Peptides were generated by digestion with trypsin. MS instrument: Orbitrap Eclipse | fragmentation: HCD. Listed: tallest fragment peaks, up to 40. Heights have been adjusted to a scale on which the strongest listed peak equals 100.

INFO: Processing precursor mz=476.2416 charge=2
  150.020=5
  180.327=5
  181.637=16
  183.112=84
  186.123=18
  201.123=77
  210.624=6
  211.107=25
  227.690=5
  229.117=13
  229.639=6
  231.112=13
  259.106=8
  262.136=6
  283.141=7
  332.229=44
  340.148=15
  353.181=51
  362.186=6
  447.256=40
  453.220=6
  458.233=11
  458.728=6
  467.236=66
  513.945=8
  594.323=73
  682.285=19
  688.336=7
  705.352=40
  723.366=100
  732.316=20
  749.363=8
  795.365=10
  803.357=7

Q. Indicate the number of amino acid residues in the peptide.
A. The peptide is 8 residues long.

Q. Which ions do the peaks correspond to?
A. 332.23 y3; 447.26 y4; 594.32 y5; 723.37 y6; 362.19 y6^2; 229.12 b2; 705.35 y6-H2O; 353.18 y6-H2O^2; 211.11 b2-H2O; 340.15 b3-H2O; 201.12 a2; 467.24 parent-H2O^2; 186.12 int. GK

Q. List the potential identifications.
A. EVEFDGKK (high, 99%)

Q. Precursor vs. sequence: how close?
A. The deviation from the calculated m/z of 476.2427 is -2.4 ppm.

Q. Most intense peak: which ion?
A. The signal at m/z 723.366 is annotated y6: the last 6 residues (EFDGKK), charge 1+.

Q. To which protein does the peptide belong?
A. V-type proton ATPase catalytic subunit A (VMA1, P17255), residues 200 to 207.

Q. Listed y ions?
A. y3, y4, y5 and y6.